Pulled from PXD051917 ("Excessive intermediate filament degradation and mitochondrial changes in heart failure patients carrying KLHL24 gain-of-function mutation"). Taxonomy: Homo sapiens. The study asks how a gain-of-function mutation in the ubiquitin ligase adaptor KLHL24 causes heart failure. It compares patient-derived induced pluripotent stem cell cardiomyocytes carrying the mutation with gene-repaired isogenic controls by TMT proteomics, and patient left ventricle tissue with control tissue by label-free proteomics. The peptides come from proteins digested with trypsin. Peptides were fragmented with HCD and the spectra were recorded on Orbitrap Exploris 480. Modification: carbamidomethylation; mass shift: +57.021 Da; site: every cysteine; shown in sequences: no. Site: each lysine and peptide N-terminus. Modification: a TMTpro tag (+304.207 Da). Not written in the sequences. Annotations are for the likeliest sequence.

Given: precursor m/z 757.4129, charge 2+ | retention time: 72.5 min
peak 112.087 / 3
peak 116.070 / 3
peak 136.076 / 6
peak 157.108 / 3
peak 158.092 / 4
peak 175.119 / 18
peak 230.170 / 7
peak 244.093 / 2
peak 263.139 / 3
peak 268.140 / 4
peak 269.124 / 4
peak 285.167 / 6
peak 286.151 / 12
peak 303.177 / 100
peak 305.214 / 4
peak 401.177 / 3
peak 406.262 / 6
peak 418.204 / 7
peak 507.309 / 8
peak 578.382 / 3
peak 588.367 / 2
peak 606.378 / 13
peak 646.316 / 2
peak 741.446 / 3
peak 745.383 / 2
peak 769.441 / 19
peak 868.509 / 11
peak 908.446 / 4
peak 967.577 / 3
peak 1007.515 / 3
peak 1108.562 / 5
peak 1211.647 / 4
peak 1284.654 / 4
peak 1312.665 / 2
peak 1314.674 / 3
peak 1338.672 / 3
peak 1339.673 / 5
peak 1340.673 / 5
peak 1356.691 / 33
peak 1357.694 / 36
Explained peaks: y1 at 175.119, y2 at 303.177, y3 at 418.204, y5 at 646.316, y6 at 745.383, y7 at 908.446, y8 at 1007.515, y9 at 1108.562, b1 at 406.262, b2 at 507.309, b3 at 606.378, b4 at 769.441, b5 at 868.509, b6 at 967.577, b8 at 1211.647, y1-H2O at 157.108, y1-NH3 at 158.092, y2-H2O at 285.167, y2-NH3 at 286.151, y3-NH3 at 401.177, b3-H2O at 588.367, a3 at 578.382, a4 at 741.446, internal DQ at 244.093, internal VY at 263.139, imm R-NH3 at 112.087, imm Y at 136.076, intact tag at 305.214
Suggested sequence: TTVYVVEDQR (high, 99%)
Formula: C60[13C]7H109N15[15N]2O22
Theoretical neutral mass: 1512.8109 Da
Share of listed intensity explained: 70%
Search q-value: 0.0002
Neutral mass: 1512.811 Da
Order not shown by the fragments: none